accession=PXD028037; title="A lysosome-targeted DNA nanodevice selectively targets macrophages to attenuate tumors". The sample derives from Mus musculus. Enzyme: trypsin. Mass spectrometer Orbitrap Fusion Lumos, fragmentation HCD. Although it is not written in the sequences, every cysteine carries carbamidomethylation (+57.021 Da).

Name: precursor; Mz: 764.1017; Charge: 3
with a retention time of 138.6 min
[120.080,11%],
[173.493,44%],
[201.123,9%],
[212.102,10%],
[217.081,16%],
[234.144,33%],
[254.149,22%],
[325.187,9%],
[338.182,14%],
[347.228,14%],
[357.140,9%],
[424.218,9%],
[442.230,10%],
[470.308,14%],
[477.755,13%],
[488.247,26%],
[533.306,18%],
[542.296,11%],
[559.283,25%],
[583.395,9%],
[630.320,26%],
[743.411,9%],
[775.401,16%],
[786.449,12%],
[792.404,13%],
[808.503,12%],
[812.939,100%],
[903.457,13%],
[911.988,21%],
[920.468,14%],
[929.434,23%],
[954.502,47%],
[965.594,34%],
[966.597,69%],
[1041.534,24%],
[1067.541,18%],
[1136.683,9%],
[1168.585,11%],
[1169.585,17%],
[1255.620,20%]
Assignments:
| m/z | ion |
|---|---|
| 488.247 | y4 |
| 559.283 | y5 |
| 630.320 | y6 |
| 743.411 | y7 |
| 954.502 | y9 |
| 477.755 | y9(2+) |
| 1041.534 | y10 |
| 808.503 | b7 |
| 1136.683 | b11 |
| 325.187 | int. PNL |
Candidate sequences:
1. LRPLLSQLGGTLSPNLAAPERS, probability 0.90
Modifications: none
Formula: C100H172N30O31
Calculated monoisotopic mass: 2289.2805 Da
Precursor mass error: +1.2 ppm
Intensity explained: 24%
Protein match: Rho guanine nucleotide exchange factor 1 (Arhgef1, Q61210)
Protein positions: 893-914
Taxon: Mus musculus
Specificity: one end was not made by the enzyme
Residues whose order the peaks leave open: L1-Q7, L8-T11, P14-N15, P19-S22